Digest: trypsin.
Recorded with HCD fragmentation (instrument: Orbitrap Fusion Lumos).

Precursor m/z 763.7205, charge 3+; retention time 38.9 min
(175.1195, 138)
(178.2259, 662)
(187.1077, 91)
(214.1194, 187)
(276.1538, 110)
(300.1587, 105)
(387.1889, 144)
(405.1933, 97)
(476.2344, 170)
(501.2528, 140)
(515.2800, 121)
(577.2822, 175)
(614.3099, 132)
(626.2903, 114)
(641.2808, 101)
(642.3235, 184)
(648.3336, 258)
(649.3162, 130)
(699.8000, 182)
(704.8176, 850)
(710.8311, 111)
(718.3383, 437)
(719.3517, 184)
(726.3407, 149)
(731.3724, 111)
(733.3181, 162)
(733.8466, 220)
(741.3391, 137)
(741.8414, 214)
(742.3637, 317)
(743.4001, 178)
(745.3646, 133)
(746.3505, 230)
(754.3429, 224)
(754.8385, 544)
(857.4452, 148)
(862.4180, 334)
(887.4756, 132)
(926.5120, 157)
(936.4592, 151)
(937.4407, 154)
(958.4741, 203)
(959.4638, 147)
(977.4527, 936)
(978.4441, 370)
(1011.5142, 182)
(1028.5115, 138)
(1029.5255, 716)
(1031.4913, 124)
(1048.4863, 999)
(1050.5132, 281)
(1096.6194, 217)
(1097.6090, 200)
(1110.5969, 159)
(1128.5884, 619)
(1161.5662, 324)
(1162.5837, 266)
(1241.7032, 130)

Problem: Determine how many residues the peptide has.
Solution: The peptide has 23 residues.

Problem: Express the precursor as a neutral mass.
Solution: (m/z − 1.00728) × 3 = 2288.140 Da.

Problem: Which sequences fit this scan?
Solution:
* AAAATDLKDTAVLADVDATAEEK | 0.99

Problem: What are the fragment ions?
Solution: 1048.4863 [y10], 977.4527 [y9], 1029.5255 [b11], 1128.5884 [b12], 862.4180 [y8], 1161.5662 [y11], 648.3336 [b14-NH3 2+], 958.4741 [b10], 214.1194 [b3], 1011.5142 [b11-H2O], 577.2822 [y5], 476.2344 [y4], 1110.5969 [b12-H2O], 857.4452 [b9], 387.1889 [y3-H2O], 614.3099 [b7], 276.1538 [y2], 405.1933 [y3]

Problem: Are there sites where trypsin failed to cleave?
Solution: The chain stayed uncut after K8, which makes 1.